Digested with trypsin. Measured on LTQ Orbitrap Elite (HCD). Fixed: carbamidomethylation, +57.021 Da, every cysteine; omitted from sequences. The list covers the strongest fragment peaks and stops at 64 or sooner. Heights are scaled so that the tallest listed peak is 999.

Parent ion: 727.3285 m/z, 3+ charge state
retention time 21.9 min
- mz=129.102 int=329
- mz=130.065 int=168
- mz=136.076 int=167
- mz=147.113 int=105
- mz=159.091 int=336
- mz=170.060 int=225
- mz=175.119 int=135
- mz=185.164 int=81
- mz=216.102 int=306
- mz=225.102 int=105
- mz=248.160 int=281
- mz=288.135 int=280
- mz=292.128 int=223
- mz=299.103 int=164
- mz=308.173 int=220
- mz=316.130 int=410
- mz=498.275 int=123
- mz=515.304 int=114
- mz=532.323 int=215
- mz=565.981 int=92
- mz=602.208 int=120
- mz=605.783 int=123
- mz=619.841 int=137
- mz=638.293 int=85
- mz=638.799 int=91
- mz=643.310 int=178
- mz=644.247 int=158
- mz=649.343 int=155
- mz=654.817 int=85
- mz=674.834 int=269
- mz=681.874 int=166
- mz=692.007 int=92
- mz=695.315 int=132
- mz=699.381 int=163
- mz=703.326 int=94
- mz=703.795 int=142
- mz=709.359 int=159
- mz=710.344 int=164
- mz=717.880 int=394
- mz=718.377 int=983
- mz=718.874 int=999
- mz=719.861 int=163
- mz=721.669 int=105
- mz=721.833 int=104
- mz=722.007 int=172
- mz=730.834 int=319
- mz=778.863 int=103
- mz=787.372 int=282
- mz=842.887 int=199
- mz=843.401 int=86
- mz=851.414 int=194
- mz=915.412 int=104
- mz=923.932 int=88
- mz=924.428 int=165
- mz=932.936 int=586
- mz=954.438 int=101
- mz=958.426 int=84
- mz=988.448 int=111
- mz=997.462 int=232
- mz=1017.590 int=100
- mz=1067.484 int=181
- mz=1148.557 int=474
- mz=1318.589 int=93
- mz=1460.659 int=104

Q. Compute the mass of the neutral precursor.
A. 2178.964 Da; that is (m/z − 1.00728) times 3.

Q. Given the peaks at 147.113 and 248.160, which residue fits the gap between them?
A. A difference of 101.047 is observed; it matches threonine (T), residue mass 101.048.

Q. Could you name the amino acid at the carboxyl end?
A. Lysine, K.

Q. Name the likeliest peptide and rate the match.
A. WEYQIAANHSESDGTKDTK
Confidence: fairly confident

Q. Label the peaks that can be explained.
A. y(1)-H2O = 129.10 | Imm-Y = 136.08 | y(1) = 147.11 | Imm-W = 159.09 | y(2) = 248.16 | a(2) = 288.14 | b(2) = 316.13 | y(6) = 649.34 | y(13)++ = 695.32 | prec-NH3+++ = 721.67 | y(14)-H2O++ = 721.83 | prec-NH3+++ isotope = 722.01 | y(14)++ = 730.83 | y(15)-NH3++ = 778.86 | y(15)++ = 787.37 | y(16)-NH3++ = 842.89 | y(8) = 851.41 | y(17)-H2O++ = 923.93 | y(17)-NH3++ = 924.43 | y(17)++ = 932.94 | y(18)-H2O++ = 988.45 | y(18)++ = 997.46 | y(10) = 1067.48 | y(12) = 1318.59 | y(14) = 1460.66

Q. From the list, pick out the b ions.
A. b2.